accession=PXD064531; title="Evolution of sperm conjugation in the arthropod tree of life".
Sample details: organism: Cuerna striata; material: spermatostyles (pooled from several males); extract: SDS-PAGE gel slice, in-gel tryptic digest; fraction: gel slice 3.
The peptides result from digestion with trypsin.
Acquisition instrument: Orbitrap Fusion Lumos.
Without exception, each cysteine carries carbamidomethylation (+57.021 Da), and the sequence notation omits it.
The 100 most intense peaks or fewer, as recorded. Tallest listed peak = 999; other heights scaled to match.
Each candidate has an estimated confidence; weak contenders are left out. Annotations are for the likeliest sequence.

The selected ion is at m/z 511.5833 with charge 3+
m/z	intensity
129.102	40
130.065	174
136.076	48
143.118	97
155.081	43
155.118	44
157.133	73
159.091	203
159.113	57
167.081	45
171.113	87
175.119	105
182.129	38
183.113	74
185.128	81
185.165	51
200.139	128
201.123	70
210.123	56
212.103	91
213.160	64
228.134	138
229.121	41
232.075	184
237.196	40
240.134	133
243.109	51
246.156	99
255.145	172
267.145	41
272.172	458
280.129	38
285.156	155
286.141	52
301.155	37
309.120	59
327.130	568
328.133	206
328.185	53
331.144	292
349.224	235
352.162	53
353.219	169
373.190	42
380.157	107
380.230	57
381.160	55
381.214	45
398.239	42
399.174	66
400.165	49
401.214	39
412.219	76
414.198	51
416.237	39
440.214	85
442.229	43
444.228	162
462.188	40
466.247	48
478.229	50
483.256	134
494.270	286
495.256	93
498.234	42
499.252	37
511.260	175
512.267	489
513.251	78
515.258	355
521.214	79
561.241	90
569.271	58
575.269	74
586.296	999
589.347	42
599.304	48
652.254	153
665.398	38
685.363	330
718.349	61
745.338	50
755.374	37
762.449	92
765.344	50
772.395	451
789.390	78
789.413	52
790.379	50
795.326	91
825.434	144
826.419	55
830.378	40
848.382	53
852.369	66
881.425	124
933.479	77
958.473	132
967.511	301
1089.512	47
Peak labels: 159.091 W immonium, 175.119 y1, 232.075 b2, 255.145 y2-NH3, 272.172 y2, 285.156 int(VAN), 331.144 b3, 373.190 int(CVI), 401.214 y3, 414.198 int(VANE), 444.228 b4, 498.234 y4-NH3, 515.258 y4, 569.271 y5-NH3, 575.269 b5, 586.296 y5, 685.363 y6, 755.374 y7-NH3, 772.395 y7, 848.382 b7, 958.473 y8, 1089.512 y9
Call: ACVIMWSVANEPR
Certainty: near certain, 99%
PTMs: only the fixed ones | Molecular formula: C66H105N19O19S2 | Matched intensity: 38% | Backbone bonds with an ion: 11 of 12 | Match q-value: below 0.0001 | Measured neutral mass: 1531.728 Da
Probable second peptide in the scan: ALEQIQSIMCDAR (3+), giving 185.128 b2, 246.156 y2, 442.229 b4, 521.214 y4, 652.254 y5, 852.369 y7